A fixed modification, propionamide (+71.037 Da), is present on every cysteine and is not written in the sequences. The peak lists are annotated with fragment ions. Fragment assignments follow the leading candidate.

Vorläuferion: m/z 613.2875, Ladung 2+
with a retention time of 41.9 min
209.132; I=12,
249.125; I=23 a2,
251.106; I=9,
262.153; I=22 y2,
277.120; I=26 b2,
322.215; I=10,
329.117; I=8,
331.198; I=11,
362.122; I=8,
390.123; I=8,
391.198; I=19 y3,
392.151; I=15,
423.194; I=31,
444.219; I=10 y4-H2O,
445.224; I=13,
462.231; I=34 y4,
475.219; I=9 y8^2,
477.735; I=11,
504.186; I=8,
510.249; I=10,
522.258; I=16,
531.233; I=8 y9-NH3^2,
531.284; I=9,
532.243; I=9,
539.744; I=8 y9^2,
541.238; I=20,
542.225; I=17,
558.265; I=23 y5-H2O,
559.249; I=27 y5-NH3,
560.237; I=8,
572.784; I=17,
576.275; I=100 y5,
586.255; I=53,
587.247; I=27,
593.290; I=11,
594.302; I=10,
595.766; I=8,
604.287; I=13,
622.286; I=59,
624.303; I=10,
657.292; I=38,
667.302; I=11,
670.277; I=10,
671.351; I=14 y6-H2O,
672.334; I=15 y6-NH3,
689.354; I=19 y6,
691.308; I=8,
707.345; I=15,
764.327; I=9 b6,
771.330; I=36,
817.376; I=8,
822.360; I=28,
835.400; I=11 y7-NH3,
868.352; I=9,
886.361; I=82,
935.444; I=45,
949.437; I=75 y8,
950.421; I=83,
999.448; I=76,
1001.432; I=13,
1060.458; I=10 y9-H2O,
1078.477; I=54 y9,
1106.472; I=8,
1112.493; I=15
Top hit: FED[-18.0106]YLNAESR (80%)
Precursor neutral mass: 1224.560 Da

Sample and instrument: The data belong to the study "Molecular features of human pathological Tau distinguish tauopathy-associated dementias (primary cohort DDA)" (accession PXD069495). Origin (species): Homo sapiens. Conditions of this sample: material: cerebral cortex; clinical group: chronic traumatic encephalopathy; extract: sarkosyl-insoluble fraction. The protein sample was treated with trypsin for digestion. Acquisition was done on timsTOF Pro.